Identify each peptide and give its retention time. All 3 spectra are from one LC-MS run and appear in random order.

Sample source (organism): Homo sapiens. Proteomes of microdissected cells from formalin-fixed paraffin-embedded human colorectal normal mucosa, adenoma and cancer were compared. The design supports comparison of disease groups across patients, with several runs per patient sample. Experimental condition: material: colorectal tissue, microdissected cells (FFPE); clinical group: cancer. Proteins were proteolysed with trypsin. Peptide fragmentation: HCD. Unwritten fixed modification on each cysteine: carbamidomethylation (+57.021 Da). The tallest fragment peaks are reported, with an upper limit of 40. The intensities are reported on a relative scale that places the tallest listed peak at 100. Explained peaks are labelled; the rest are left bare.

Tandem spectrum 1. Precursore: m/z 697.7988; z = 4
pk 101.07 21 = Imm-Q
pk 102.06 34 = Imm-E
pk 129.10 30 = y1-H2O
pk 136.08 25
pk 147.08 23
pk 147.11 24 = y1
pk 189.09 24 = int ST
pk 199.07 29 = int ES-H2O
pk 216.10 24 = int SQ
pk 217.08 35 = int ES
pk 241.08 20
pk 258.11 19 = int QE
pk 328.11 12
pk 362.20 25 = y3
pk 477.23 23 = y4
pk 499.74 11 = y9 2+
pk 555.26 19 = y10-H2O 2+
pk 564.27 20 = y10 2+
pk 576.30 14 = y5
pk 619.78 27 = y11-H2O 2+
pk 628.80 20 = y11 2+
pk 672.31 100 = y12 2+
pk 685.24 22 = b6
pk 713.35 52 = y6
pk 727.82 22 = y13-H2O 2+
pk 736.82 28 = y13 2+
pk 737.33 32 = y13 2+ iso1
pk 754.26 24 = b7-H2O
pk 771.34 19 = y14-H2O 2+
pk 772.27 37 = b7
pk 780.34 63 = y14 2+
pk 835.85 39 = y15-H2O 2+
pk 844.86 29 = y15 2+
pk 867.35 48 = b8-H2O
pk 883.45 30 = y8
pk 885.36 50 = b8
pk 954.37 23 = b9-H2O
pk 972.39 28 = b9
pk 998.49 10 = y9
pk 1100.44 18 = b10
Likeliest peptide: DDSTHESLSQESESEEDGIHVDSQK
Posterior probability: 99%
Alternatives: none in contention
RT: 84.0 min

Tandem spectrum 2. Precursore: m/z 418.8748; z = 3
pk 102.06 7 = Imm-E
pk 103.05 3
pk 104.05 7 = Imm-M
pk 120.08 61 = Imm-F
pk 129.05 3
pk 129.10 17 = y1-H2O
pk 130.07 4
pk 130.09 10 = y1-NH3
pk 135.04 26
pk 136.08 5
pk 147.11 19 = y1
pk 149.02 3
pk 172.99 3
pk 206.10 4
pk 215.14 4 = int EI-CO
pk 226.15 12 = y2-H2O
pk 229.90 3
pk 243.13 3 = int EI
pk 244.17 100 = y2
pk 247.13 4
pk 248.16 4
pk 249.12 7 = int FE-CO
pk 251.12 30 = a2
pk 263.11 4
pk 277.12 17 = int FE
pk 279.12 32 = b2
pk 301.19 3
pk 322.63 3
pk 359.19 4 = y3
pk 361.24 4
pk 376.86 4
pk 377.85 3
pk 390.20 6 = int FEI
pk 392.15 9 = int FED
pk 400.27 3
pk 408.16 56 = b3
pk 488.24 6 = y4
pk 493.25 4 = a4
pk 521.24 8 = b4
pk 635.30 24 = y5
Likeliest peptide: MFEIVFEDPK
Posterior probability: 99%
Alternatives: none in contention
RT: 165.9 min

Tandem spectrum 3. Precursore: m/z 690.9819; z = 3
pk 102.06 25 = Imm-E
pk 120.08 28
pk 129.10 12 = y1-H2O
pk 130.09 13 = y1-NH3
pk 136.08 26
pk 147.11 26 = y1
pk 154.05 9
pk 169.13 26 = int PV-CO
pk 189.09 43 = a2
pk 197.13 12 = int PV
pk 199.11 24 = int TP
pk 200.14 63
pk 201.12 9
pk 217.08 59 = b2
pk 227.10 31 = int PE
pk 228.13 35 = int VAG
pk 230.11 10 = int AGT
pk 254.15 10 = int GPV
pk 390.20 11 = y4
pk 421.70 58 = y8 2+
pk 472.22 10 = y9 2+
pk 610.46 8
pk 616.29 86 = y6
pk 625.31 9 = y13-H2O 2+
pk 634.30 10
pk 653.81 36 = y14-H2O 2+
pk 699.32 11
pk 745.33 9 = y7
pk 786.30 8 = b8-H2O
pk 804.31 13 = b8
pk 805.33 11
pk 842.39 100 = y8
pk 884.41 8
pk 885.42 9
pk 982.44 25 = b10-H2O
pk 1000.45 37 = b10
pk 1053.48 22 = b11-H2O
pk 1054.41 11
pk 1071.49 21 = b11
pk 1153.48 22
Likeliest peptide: SEEGACLGPVAGTPEPEGADK
Posterior probability: 99%
Alternatives: none in contention
RT: 97.4 min